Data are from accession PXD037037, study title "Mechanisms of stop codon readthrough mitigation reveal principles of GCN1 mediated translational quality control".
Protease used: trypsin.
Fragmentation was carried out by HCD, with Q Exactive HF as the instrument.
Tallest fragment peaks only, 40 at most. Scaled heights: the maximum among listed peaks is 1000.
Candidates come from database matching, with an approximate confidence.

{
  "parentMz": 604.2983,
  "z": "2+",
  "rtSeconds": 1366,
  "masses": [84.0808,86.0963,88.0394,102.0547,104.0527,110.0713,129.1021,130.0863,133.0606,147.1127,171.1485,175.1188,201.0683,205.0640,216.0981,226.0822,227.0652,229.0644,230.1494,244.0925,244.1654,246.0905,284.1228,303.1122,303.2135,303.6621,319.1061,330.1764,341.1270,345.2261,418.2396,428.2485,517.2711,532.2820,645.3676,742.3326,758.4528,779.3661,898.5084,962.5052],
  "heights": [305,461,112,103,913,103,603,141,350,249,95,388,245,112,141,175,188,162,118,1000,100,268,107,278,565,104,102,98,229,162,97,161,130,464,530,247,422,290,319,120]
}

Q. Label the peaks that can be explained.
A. 147.11 y1 +K, 303.21 y2 +R, 418.24 y3 +D, 532.28 y4 +N, 645.37 y5 +L, 758.45 y6 +L, 962.51 y8 +GM[Oxidation], 246.09 b2 +MN, 303.11 b3 +G, 129.10 y1-H2O, 130.09 y1-NH3, 898.51 y8-CH4SO, 229.06 b2-NH3, 205.06 int. GM[Oxidation], 319.11 int. NGM[Oxidation], 84.08 immonium K-NH3, 86.10 immonium L/I, 88.04 immonium D, 104.05 immonium M

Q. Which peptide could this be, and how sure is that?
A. MNGM[Oxidation]LLNDRK (firm, 99%)

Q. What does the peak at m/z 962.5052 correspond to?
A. Assignment for m/z 962.5052: y8, i.e. the last 8 residues (GMLLNDRK), charge 1+.

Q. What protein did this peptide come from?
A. Polyadenylate-binding protein 1 (PABPC1, P11940, Homo sapiens), residues 158 to 167 (shared; other genes: 2).

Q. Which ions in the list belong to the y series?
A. y1, y2, y3, y4, y5, y6 and y8.